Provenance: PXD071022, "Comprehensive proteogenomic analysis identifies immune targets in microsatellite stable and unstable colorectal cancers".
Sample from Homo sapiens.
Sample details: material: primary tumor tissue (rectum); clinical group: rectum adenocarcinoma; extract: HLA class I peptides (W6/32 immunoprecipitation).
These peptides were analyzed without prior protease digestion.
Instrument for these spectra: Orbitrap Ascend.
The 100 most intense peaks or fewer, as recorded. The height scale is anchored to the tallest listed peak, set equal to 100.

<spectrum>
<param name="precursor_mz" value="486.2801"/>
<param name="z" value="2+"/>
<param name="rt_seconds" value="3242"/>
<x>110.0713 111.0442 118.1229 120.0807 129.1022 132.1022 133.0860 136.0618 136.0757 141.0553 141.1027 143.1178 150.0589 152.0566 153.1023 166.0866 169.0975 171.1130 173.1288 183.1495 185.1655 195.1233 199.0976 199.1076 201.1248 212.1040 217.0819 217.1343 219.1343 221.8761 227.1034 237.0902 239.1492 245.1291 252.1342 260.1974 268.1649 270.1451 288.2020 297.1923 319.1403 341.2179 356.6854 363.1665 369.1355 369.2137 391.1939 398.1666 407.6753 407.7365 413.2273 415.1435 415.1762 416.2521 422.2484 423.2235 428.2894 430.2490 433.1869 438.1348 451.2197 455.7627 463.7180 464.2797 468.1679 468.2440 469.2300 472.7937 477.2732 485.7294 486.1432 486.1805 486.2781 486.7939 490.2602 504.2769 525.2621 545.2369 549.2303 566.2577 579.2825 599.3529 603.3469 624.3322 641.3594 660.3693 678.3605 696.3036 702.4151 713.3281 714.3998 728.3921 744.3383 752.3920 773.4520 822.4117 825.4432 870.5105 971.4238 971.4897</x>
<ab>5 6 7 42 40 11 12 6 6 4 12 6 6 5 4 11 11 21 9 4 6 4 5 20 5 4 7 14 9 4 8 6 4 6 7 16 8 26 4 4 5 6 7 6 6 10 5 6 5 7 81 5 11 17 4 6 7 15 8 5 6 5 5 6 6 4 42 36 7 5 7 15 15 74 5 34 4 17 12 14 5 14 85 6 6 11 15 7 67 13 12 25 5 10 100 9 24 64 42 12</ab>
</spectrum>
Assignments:
y1 132.10
a2 171.11
b2 199.11
b3-H2O 252.13
int PAV 268.16
b3 270.15
y2 288.20
a4 341.22
b4 369.21
precursor-H2O++ 477.27
precursor++ 486.28
y4 504.28
y5 603.35
y6 702.42
y7 773.45
y8 870.51
Best match: TPAVVSERL
ID confidence: 0.99
PTMs: none; Calculated monoisotopic mass: 970.5447 Da; Error: +0.9 ppm; Backbone bonds with an ion: 7 of 8; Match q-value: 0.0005; Taxon: Homo sapiens; Residues the ladder does not order: S6-E7
Likely also present: FPEGNPAKI, charge 2, m/z 486.76; its peaks: b2 245.13, y2 260.20, y4 428.29, b5 545.24, y6 599.35, b7 713.33, y7 728.39, y8 825.44